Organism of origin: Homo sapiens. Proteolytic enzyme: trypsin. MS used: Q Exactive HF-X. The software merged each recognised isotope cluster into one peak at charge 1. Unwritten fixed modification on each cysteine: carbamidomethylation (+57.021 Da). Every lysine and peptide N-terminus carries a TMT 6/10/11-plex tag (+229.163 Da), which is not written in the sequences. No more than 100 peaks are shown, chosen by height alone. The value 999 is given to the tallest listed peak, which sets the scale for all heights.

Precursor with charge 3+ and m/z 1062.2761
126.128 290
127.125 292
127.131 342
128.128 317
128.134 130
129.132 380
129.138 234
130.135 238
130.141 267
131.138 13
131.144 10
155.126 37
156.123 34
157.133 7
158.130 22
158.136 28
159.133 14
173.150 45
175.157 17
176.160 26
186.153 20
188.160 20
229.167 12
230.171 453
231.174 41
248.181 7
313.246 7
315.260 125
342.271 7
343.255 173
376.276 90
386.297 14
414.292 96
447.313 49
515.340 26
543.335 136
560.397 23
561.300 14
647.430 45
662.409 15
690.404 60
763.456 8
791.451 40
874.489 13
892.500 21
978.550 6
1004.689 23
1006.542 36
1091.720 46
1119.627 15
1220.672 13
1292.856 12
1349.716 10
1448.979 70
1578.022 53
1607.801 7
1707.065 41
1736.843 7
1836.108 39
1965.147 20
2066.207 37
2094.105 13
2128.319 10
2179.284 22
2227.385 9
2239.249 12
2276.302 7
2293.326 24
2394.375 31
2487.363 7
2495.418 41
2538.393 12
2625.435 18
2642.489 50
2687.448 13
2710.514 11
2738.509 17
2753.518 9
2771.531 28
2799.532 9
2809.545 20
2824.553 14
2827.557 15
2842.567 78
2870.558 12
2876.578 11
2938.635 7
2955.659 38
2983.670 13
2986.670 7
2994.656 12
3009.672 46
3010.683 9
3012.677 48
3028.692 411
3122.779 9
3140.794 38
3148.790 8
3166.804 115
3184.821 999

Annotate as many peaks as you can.
376.276,y1
447.313,y2
560.397,y3
647.430,y4
1004.689,y5
1091.720,y6
1448.979,y7
1578.022,y8
1707.065,y9
1836.108,y10
1965.147,y11
2066.207,y12
2179.284,y13
2293.326,y14
2394.375,y15
2495.418,y16
2642.489,y17
2771.531,y18
2842.567,y19
343.255,b1
414.292,b2
543.335,b3
690.404,b4
791.451,b5
892.500,b6
1006.542,b7
1119.627,b8
1220.672,b9
1349.716,b10
1607.801,b12
1736.843,b13
2094.105,b14
2538.393,b16
2625.435,b17
2738.509,b18
2809.545,b19
2276.302,y14-NH3
2753.518,y18-H2O
2824.553,y19-H2O
874.489,b6-H2O
315.260,a1
386.297,a2
515.340,a3
662.409,a4
763.456,a5
978.550,a7
2710.514,a18
3184.821,p
230.171,tag ion
126.128,reporter
127.125,reporter
127.131,reporter
128.128,reporter
128.134,reporter
129.132,reporter
129.138,reporter
130.135,reporter
130.141,reporter
131.138,reporter
131.144,reporter
231.174,tag ion isotope

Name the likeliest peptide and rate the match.
#1 IAEFTTNLTEEEEKSKSLAK - 99%

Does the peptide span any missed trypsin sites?
2, C-terminal to K14 and K16.